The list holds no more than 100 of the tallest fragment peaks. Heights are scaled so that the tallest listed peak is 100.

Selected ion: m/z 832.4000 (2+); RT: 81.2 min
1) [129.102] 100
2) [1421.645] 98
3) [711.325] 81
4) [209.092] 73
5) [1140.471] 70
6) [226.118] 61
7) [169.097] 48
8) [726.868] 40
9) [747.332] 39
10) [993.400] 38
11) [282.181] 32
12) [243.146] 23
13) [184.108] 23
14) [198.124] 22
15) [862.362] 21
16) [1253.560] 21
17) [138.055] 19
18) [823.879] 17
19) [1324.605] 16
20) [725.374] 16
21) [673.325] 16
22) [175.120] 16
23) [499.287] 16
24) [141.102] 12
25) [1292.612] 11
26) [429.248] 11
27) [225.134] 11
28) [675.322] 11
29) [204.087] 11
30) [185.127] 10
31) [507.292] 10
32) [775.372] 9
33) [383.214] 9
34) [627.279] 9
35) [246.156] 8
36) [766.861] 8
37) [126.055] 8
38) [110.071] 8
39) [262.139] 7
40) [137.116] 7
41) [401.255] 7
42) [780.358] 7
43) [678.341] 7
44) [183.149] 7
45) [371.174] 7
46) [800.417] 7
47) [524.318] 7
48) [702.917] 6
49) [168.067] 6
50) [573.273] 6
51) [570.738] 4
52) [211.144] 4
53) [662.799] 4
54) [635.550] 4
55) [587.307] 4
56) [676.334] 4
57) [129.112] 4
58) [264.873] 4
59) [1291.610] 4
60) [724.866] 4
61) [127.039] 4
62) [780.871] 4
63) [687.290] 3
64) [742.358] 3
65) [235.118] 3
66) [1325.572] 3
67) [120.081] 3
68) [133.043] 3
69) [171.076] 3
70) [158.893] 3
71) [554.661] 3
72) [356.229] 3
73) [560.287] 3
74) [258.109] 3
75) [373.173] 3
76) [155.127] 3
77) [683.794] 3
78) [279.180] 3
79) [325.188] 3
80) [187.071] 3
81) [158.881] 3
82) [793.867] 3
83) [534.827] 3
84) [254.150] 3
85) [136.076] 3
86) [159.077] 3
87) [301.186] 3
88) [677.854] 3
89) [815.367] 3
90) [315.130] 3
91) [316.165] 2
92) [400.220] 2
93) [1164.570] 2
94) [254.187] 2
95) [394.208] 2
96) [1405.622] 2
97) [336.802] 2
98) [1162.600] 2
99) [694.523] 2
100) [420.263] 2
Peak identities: 175.120 = y1+; 246.156 = y2+; 383.214 = y3+; 587.307 = y5+; 747.332 = y6+; 862.362 = y7+; 993.400 = y8+; 1140.471 = y9+; 570.738 = y9++; 1253.560 = y10+; 627.279 = y10++; 662.799 = y11++; 1421.645 = y12+; 711.325 = y12++; 775.372 = y13++; 243.146 = b2+; 524.318 = b5+; 766.861 = y13-NH3++; 225.134 = b2-H2O+; 226.118 = b2-NH3+; 394.208 = b4-NH3+; 507.292 = b5-NH3+; 823.879 = parent-NH3++; 141.102 = internal PA-CO; 169.097 = internal PA; 185.127 = internal AI; 282.181 = internal PAI; 429.248 = internal PAIF; 560.287 = internal PAIFM; 110.071 = imm H; 120.081 = imm F; 129.112 = imm R; 133.043 = imm C(cam)
Assignment: NKPAIFMDC[+57.0215]GFHAR
Assignment confidence: 0.90
Calculated mass: 1662.7759 Da; Precursor error: +5.7 ppm; Explained intensity: 55%; Bonds covered: 12 of 13; Source protein: Carboxypeptidase B (CPB1, P15086); Position in protein: 165-178; Stretches of unproven order: G10-F11

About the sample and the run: In terms of species, the sample is from Homo sapiens. Which fragmentation method? HCD.